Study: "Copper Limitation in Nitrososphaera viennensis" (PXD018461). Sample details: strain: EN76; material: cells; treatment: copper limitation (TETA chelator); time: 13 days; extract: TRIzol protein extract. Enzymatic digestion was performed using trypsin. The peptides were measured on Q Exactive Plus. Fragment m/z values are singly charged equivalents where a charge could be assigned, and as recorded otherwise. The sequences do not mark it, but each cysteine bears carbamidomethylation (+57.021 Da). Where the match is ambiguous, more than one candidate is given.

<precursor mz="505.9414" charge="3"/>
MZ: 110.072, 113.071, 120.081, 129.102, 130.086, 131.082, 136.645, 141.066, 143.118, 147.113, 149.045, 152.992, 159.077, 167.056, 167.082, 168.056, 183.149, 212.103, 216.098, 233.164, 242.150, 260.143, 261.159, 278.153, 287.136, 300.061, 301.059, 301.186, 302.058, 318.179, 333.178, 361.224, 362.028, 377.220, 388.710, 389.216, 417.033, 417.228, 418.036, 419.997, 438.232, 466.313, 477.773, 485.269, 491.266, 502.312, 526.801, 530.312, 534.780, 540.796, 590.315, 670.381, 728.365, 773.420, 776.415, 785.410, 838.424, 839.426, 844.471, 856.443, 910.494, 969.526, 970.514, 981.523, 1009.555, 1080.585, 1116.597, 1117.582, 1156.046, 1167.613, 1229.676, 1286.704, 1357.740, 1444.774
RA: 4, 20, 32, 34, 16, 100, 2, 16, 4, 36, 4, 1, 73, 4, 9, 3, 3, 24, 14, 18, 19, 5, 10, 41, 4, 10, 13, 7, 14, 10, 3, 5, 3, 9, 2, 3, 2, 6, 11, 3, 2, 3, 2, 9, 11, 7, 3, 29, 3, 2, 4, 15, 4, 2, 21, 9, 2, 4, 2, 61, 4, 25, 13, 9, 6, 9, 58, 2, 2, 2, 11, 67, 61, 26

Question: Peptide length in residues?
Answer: 14 residues.

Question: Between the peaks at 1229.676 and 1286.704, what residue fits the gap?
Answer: The distance between the peaks is 57.028, which fits the residue mass of glycine (G), 57.021.

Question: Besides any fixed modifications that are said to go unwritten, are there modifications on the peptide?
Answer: The answer is no.

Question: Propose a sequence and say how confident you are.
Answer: ASAGLFIADRHVMK, high

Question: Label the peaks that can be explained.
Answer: 131.082 a2+, 159.077 b2+, 1286.704 y11+, 856.443 y7+, 1357.740 y12+, 1116.597 y9+, 278.153 y2+, 147.113 y1+, 129.102 y1-H2O+, 120.081 imm(F), 1444.774 y13+, 969.526 y8+, 212.103 b3-H2O+, 242.150 internal-AGL, 233.164 internal-LF-CO, 130.086 y1-NH3+, 141.066 b2-H2O+, 670.381 y5+, 216.098 internal-SAG, 1229.676 y10+, 318.179 internal-GLF, 261.159 internal-LF, 377.220 y3+, 785.410 y6+, 485.269 y8++, 260.143 y2-H2O+, 839.426 y7-NH3+, 110.072 imm(H), 287.136 b4+, 389.216 internal-AGLF